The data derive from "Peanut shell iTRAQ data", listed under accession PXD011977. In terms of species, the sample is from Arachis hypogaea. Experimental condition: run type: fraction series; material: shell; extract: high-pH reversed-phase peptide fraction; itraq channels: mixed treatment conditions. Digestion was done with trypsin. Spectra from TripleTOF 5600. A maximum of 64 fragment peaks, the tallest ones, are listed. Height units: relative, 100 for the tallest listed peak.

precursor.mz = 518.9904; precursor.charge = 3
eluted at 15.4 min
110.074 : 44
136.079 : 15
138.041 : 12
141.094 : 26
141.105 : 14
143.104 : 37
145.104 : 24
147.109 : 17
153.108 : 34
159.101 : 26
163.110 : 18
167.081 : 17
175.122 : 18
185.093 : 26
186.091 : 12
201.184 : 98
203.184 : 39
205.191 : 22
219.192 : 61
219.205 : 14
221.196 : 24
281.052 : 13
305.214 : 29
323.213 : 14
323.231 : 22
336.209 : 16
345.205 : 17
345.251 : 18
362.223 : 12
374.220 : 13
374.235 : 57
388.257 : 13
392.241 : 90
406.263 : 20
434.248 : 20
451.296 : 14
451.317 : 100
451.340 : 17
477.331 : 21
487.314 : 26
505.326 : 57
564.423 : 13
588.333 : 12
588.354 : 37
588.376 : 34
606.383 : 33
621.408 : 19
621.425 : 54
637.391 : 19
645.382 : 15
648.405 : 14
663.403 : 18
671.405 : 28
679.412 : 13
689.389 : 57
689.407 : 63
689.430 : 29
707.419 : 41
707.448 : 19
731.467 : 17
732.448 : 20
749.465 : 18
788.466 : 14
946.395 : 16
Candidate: [iTRAQ8plex]-SLTTVQGLK[iTRAQ8plex]
Match confidence: secure, 99%
Also possible: nothing close
Mass error: -7.0 ppm; Share of listed intensity explained: 33%; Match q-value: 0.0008; Stretches of unproven order: V5-Q6, G7-L8
Assignments: [(305.214, "tag ion"), (392.241, "b1"), (451.317, "y1"), (477.331, "a2"), (487.314, "b2-H2O"), (505.326, "b2"), (588.376, "b3-H2O"), (606.383, "b3"), (621.425, "y3"), (689.407, "b4-H2O"), (707.419, "b4"), (731.467, "y4-H2O"), (732.448, "y4-NH3"), (788.466, "b5-H2O")]